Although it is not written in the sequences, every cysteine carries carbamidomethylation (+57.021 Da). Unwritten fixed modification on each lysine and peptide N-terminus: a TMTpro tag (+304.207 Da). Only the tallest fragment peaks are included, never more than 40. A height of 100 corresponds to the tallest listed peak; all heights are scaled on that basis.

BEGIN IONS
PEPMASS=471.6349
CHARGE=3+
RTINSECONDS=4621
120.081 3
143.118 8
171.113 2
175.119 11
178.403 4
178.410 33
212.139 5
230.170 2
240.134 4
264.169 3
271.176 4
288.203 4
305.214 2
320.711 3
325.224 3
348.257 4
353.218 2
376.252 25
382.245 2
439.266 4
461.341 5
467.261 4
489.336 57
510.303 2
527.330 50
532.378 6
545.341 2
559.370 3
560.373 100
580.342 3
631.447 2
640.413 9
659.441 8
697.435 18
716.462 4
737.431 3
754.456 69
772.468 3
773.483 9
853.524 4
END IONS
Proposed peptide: ALAVGGLGS(-h2o)IIR
How sure: fairly high
Molecular formula: C58[13C]7H114N16[15N]2O16; Calculated monoisotopic mass: 1411.8836 Da; Explained intensity: 85%; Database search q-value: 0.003; Source protein: Actin-related protein 2/3 complex subunit 5-like protein (ARPC5L, Q9BPX5); Taxon: Homo sapiens; Precursor neutral mass: 1411.883 Da; Order not shown by the fragments: G8-I10
Peak labels: 143.12: int AV-CO | 171.11: int AV | 175.12: y1+ | 240.13: int LGS(-h2o) | 264.17: y5++ | 271.18: y2-NH3+ | 288.20: y2+ | 305.21: intact tag | 320.71: y6++ | 348.26: a1+ | 353.22: int LGS(-h2o)I | 376.25: b1+ | 461.34: a2+ | 489.34: b2+ | 510.30: y5-NH3+ | 527.33: y5+ | 532.38: a3+ | 560.37: b3+ | 631.45: a4+ | 640.41: y6+ | 659.44: b4+ | 697.44: y7+ | 716.46: b5+ | 737.43: y8-NH3+ | 754.46: y8+ | 773.48: b6+ | 853.52: y9+

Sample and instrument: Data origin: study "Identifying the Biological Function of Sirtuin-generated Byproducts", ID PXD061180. Sample from Homo sapiens. Recorded for this sample: strain: HCT116; material: cell lysate; extract: soluble fraction after 48-58 °C heat gradient; multiplexed treatments: water control, O-acetyl-ADP-ribose, ADP-ribose, nicotinamide, NAD, AMP (1 mM each). The proteins underwent trypsin digestion. Spectra were acquired by HCD fragmentation; the instrument was Orbitrap Fusion Lumos.